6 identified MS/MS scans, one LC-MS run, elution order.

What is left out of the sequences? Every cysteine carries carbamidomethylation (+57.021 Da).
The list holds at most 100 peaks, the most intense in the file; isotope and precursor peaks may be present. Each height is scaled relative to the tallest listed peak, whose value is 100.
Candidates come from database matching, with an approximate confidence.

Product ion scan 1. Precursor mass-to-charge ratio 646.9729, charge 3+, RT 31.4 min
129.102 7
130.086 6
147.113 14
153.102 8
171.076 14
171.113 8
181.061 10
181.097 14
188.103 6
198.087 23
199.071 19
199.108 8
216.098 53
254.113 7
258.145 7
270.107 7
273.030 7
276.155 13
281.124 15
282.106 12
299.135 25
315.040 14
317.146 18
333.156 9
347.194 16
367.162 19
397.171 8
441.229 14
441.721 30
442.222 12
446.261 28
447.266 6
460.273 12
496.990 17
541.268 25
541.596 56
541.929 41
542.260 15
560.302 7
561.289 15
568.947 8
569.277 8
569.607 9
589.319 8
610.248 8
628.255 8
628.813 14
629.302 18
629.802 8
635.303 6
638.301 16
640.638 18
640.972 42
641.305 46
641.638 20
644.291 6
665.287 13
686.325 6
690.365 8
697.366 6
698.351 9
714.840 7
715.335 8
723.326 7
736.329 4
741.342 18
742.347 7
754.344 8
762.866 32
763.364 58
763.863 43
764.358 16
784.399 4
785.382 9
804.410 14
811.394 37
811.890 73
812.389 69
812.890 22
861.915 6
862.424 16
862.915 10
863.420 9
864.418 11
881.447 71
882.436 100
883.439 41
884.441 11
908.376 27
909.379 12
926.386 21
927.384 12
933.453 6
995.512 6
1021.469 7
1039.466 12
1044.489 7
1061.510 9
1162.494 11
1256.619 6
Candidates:
  QSTPPGDSSSLPSHN(deam)GLEK	firm
Modified residues: deamidation on N15; Calculated mass: 1937.8967 Da; Protein's organism: Homo sapiens; Residues whose order the peaks leave open: Q1-S2, G16-L17
Peaks accounted for:
- 147.113: y(1)
- 276.155: y(2)
- 446.261: y(4)
- 561.289: y(5)
- 698.351: y(6)
- 785.382: y(7)
- 882.436: y(8)
- 441.721: y(8)^2
- 995.512: y(9)
- 1256.619: y(12)
- 628.813: y(12)^2
- 686.325: y(13)^2
- 714.840: y(14)^2
- 763.364: y(15)^2
- 811.890: y(16)^2
- 541.596: y(16)^3
- 862.424: y(17)^2
- 216.098: b(2)
- 317.146: b(3)
- 129.102: y(1)-18
- 130.086: y(1)-17
- 258.145: y(2)-18
- 864.418: y(8)-18
- 198.087: b(2)-18
- 199.071: b(2)-17
- 299.135: b(3)-18
- 397.171: b(4)-17
- 665.287: b(7)-18
- 926.386: b(10)-18
- 1039.466: b(11)-18
- 188.103: a(2)
- 640.972: parent-18^3
- 171.113: GL internal
- 181.097: TP-18 internal
- 199.108: TP internal
- 270.107: PGD internal
- 367.162: PPGD internal
- 442.222: y(8)^2 13C
- 447.266: y(4) 13C
- 541.929: y(16)^3 13C
- 542.260: y(16)^3 13C2
- 641.305: parent-18^3 13C
- 641.638: parent-18^3 13C2
- 715.335: y(14)^2 13C
- 763.863: y(15)^2 13C
- 764.358: y(15)^2 13C2
- 812.389: y(16)^2 13C
- 812.890: y(16)^2 13C2
- 883.439: y(8) 13C
- 884.441: y(8) 13C2
- 927.384: b(10)-18 13C

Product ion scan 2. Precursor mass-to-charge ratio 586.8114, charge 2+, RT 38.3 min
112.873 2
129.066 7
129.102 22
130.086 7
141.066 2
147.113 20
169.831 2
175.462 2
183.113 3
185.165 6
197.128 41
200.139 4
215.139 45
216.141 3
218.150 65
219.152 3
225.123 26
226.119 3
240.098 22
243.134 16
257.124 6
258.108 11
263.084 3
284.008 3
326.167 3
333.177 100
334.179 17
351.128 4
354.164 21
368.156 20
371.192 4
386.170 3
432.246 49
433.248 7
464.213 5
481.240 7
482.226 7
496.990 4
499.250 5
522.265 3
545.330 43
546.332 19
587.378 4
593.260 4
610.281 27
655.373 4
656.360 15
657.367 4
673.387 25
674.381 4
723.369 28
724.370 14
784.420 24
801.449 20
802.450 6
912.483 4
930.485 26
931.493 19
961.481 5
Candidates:
  ELQ(deam)QQLVDAK	firm
Modified residues: deamidation on Q3; Calculated mass: 1171.6085 Da; Protein's organism: Homo sapiens; Residues whose order the peaks leave open: E1-L2
Peaks accounted for:
- 147.113: y(1)
- 218.150: y(2)
- 333.177: y(3)
- 432.246: y(4)
- 545.330: y(5)
- 673.387: y(6)
- 801.449: y(7)
- 930.485: y(8)
- 243.134: b(2)
- 129.102: y(1)-18
- 130.086: y(1)-17
- 200.139: y(2)-18
- 655.373: y(6)-18
- 656.360: y(6)-17
- 784.420: y(7)-17
- 912.483: y(8)-18
- 225.123: b(2)-18
- 354.164: b(3)-18
- 482.226: b(4)-18
- 610.281: b(5)-18
- 723.369: b(6)-18
- 215.139: a(2)
- 257.124: QQ internal
- 258.108: Q(deam)Q internal
- 371.192: LQ(deam)Q internal
- 386.170: Q(deam)QQ internal
- 499.250: LQ(deam)QQ internal
- 216.141: a(2) 13C
- 219.152: y(2) 13C
- 334.179: y(3) 13C
- 433.248: y(4) 13C
- 546.332: y(5) 13C
- 657.367: y(6)-17 13C
- 724.370: b(6)-18 13C
- 802.450: y(7) 13C
- 931.493: y(8) 13C

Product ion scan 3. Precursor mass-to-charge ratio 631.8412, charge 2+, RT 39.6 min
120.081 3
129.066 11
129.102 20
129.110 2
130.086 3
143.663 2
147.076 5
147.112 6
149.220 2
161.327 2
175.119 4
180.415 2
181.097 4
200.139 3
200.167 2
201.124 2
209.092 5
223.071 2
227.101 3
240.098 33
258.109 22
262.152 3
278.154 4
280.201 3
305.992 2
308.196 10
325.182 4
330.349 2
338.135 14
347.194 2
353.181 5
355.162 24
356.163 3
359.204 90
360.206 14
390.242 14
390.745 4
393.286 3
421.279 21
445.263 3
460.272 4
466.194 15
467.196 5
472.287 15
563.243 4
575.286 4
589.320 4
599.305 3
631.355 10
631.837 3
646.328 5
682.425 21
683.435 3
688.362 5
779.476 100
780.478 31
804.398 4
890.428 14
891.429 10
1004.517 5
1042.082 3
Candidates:
  EPEQPPLIPSR	firm
Modified residues: none; Calculated mass: 1261.6667 Da; Protein's organism: Homo sapiens; Residues whose order the peaks leave open: E1-P2, E3-Q4, P6-L7
Peaks accounted for:
- 175.119: y(1)
- 262.152: y(2)
- 359.204: y(3)
- 472.287: y(4)
- 682.425: y(6)
- 779.476: y(7)
- 390.242: y(7)^2
- 227.101: b(2)
- 445.263: y(8)-18^2
- 209.092: b(2)-18
- 338.135: b(3)-18
- 466.194: b(4)-18
- 563.243: b(5)-18
- 631.837: parent^2
- 240.098: EQ-18 internal
- 258.109: EQ internal
- 308.196: PPL internal
- 355.162: PEQ internal
- 421.279: PPLI internal
- 356.163: PEQ internal 13C
- 360.206: y(3) 13C
- 390.745: y(7)^2 13C
- 467.196: b(4)-18 13C
- 780.478: y(7) 13C

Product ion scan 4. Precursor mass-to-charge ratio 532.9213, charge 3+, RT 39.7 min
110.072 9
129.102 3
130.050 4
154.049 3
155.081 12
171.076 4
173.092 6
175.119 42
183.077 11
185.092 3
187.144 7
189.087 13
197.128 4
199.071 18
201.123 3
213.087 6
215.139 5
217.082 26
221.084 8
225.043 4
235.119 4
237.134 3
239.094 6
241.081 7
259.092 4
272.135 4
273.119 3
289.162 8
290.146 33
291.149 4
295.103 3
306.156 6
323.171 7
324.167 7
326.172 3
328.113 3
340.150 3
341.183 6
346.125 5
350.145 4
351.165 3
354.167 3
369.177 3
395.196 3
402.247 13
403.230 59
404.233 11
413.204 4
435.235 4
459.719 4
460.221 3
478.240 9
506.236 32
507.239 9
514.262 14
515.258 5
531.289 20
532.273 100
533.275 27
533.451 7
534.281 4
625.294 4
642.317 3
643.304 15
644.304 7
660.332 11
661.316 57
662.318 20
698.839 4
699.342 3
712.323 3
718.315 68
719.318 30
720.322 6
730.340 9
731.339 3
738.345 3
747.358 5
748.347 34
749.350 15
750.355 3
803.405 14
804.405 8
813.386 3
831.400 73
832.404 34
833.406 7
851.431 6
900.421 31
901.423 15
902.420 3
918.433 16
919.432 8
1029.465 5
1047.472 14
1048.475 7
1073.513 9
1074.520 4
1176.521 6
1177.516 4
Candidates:
  EASVHPDISEELN(deam)R	firm
Modified residues: deamidation on N13; Calculated mass: 1595.7427 Da; Protein's organism: Homo sapiens; Residues whose order the peaks leave open: E1-A2, S3-H5, P6-I8
Peaks accounted for:
- 175.119: y(1)
- 290.146: y(2)
- 403.230: y(3)
- 661.316: y(5)
- 748.347: y(6)
- 1073.513: y(9)
- 698.839: y(12)^2
- 272.135: y(2)-18
- 273.119: y(2)-17
- 514.262: y(4)-18
- 643.304: y(5)-18
- 730.340: y(6)-18
- 183.077: b(2)-18
- 369.177: b(4)-18
- 506.236: b(5)-18
- 718.315: b(7)-18
- 831.400: b(8)-18
- 918.433: b(9)-18
- 459.719: b(9)-18^2
- 1047.472: b(10)-18
- 1176.521: b(11)-18
- 173.092: a(2)
- 185.092: PD-28 internal
- 189.087: SE-28 internal
- 199.071: SE-18 internal
- 201.123: IS internal
- 213.087: PD internal
- 217.082: SE internal
- 235.119: HP internal
- 237.134: VH internal
- 241.081: EE-18 internal
- 259.092: EE internal
- 306.156: SVH-18 internal
- 324.167: SVH internal
- 326.172: PDI internal
- 328.113: SEE-18 internal
- 346.125: SEE internal
- 350.145: HPD internal
- 413.204: PDIS internal
- 110.072: immonium H
- 291.149: y(2) 13C
- 404.233: y(3) 13C
- 460.221: b(9)-18^2 13C
- 507.239: b(5)-18 13C
- 644.304: y(5)-18 13C
- 662.318: y(5) 13C
- 699.342: y(12)^2 13C
- 719.318: b(7)-18 13C
- 720.322: b(7)-18 13C2
- 731.339: y(6)-18 13C
- 749.350: y(6) 13C
- 750.355: y(6) 13C2
- 832.404: b(8)-18 13C
- 833.406: b(8)-18 13C2
- 919.432: b(9)-18 13C
- 1048.475: b(10)-18 13C
- 1074.520: y(9) 13C
- 1177.516: b(11)-18 13C

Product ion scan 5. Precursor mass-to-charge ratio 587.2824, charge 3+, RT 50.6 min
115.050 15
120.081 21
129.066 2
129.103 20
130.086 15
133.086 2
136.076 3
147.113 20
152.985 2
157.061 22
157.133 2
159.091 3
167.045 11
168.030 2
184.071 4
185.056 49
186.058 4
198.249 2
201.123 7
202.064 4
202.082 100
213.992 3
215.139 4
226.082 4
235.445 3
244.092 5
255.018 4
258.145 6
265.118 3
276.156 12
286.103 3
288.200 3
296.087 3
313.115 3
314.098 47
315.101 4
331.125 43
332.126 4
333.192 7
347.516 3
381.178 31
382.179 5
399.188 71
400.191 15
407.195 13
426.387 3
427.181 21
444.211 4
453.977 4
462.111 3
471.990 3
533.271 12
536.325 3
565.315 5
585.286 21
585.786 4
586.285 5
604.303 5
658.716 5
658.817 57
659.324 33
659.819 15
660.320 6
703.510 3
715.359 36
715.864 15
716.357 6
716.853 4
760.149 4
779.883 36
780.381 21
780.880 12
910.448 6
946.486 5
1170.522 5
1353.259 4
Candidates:
  SNELFTTFRQEMEK	firm
Modified residues: none; Calculated mass: 1758.8247 Da; Protein's organism: Homo sapiens; Residues whose order the peaks leave open: S1-N2, T6-E11
Peaks accounted for:
- 147.113: y(1)
- 276.156: y(2)
- 407.195: y(3)
- 585.286: y(9)^2
- 658.817: y(10)^2
- 715.359: y(11)^2
- 779.883: y(12)^2
- 202.082: b(2)
- 331.125: b(3)
- 444.211: b(4)
- 129.103: y(1)-18
- 130.086: y(1)-17
- 258.145: y(2)-18
- 184.071: b(2)-18
- 185.056: b(2)-17
- 313.115: b(3)-18
- 314.098: b(3)-17
- 427.181: b(4)-17
- 226.082: NE-18 internal
- 244.092: NE internal
- 120.081: immonium F
- 186.058: b(2)-17 13C
- 315.101: b(3)-17 13C
- 332.126: b(3) 13C
- 585.786: y(9)^2 13C
- 586.285: y(9)^2 13C2
- 659.324: y(10)^2 13C
- 659.819: y(10)^2 13C2
- 660.320: y(10)^2 13C3
- 715.864: y(11)^2 13C
- 780.381: y(12)^2 13C
- 780.880: y(12)^2 13C2

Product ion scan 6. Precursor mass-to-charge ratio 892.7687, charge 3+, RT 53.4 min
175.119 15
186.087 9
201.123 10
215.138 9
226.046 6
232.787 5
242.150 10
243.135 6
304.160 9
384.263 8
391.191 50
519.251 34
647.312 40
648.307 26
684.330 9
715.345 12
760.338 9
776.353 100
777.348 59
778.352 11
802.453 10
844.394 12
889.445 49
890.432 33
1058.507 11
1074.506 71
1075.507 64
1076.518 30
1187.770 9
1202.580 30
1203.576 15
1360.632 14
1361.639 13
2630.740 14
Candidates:
  EITSHFQSTLTDIQGQIEQQSER picked at isotope +1	good
Modified residues: none; Calculated mass: 2674.2835 Da; Protein's organism: Homo sapiens; Residues whose order the peaks leave open: E1-I2, T3-F6, Q7-D12, G15-Q16
Peaks accounted for:
- 175.119: y(1)
- 304.160: y(2)
- 391.191: y(3)
- 519.251: y(4)
- 647.312: y(5)
- 776.353: y(6)
- 889.445: y(7)
- 1074.506: y(9)
- 1202.580: y(10)
- 243.135: b(2)
- 715.345: b(6)
- 1360.632: b(12)
- 215.138: a(2)
- 186.087: QG internal
- 242.150: IQ internal
- 1075.507: y(9) 13C
- 1076.518: y(9) 13C2
- 1203.576: y(10) 13C
- 1361.639: b(12) 13C

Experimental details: Derived from Homo sapiens. The proteins underwent trypsin digestion. MS/MS fragmentation: HCD.